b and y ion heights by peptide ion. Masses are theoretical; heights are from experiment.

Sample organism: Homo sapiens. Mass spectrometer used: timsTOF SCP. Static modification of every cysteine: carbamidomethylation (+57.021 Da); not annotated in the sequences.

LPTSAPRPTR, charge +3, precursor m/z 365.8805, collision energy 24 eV
[443.249:1.000] "y_8^2",
[392.725:0.525] "y_7^2",
[491.775:0.498] "y_9^2",
[470.261:0.376] "b_5",
[784.442:0.376] "y_7",
[529.320:0.322] "y_4",
[626.373:0.318] "y_5",
[373.219:0.314] "y_3",
[313.690:0.267] "y_5^2"

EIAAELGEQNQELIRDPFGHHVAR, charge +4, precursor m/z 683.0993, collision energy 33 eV
[958.996:1.000] "y_16^2",
[460.746:0.651] "y_8^2",
[596.310:0.605] "y_10^2",
[310.175:0.600] "y_5^2",
[837.945:0.584] "y_14^2",
[314.171:0.559] "b_3",
[1052.028:0.543] "y_18^2",
[243.134:0.518] "b_2",
[1023.517:0.441] "y_17^2",
[894.966:0.400] "y_15^2",
[652.852:0.302] "y_11^2",
[684.356:0.246] "b_7",
[385.208:0.164] "b_4",
[676.364:0.159] "y_6"

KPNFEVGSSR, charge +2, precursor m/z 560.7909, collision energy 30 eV
[781.384:1.000] "y_7",
[634.315:0.712] "y_6",
[505.273:0.644] "y_5",
[895.427:0.548] "y_8",
[487.266:0.452] "b_4",
[992.480:0.434] "y_9",
[616.309:0.429] "b_5",
[715.377:0.416] "b_6",
[406.204:0.365] "y_4",
[262.151:0.324] "y_2",
[226.155:0.301] "b_2",
[340.198:0.301] "b_3",
[859.431:0.292] "b_8",
[772.399:0.242] "b_7"

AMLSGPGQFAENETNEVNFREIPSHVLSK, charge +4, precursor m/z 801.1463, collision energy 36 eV
[460.222:1.000] "b_5",
[1057.037:0.671] "y_18^2",
[935.495:0.600] "y_16^2",
[889.424:0.471] "b_9",
[742.355:0.394] "b_8",
[880.525:0.058] "y_8"

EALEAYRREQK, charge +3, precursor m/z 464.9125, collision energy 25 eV
[632.344:1.000] "y_10^2",
[475.762:0.859] "y_7^2",
[440.243:0.704] "y_6^2",
[596.825:0.704] "y_9^2",
[540.283:0.648] "y_8^2",
[358.712:0.549] "y_5^2",
[623.812:0.444] "b_10^2"

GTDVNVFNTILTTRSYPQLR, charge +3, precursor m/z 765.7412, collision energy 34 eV
[274.103:1.000] "b_3",
[487.215:0.658] "b_5",
[510.783:0.630] "y_8^2",
[586.283:0.596] "b_6",
[962.026:0.493] "y_16^2",
[766.907:0.452] "b_14^2",
[373.172:0.445] "b_4",
[855.470:0.384] "y_14^2"